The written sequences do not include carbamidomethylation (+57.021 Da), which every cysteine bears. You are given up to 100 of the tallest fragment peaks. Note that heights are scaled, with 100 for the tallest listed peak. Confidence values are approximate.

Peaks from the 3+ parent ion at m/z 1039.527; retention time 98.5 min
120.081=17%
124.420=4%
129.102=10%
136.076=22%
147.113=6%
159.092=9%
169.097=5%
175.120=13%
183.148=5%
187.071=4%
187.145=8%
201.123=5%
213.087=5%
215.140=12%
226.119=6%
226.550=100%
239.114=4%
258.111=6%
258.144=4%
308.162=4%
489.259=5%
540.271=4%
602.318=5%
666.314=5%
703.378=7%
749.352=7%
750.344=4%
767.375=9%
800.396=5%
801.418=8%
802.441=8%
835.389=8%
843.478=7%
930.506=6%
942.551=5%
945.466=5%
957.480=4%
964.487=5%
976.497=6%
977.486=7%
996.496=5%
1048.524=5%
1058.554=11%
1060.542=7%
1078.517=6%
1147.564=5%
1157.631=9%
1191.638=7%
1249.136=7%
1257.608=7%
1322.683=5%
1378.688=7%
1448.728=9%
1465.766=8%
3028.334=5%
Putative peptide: THLQDATPLTLGQEFSGYVQQVTNAIER (very likely)
Modified residues: none
Elemental formula: C136H214N38O46
Monoisotopic mass: 3115.5574 Da
Share of listed intensity explained: 34%
Bonds covered: 12 of 27
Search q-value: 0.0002
From protein: fumarate hydratase (FOMPIDRAFT_1021913, S8EGJ3)
Protein positions: 190-217
Neutral mass: 3115.559 Da
What each peak is: [(120.08, "immonium F"), (136.08, "immonium Y"), (175.12, "y1"), (239.11, "b2"), (489.26, "b9(2+)"), (602.32, "y5"), (666.31, "b6"), (703.38, "y6"), (749.35, "b7-18"), (750.34, "b7-17"), (767.38, "b7"), (802.44, "y7"), (930.51, "y8"), (977.49, "b9"), (1058.55, "y9"), (1060.54, "b10-18"), (1157.63, "y10"), (1191.64, "b11"), (1249.14, "b23-18(2+)")]

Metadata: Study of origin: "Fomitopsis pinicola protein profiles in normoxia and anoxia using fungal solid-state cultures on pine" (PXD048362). The sample was taken from Fomitopsis pinicola. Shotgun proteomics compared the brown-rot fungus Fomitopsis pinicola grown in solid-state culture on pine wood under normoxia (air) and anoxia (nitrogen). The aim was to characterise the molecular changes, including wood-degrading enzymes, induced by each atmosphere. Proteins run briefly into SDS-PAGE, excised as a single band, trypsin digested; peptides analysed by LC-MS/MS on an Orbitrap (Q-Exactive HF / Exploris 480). Enzymatic digestion was performed using trypsin. Spectra from Orbitrap Exploris 480.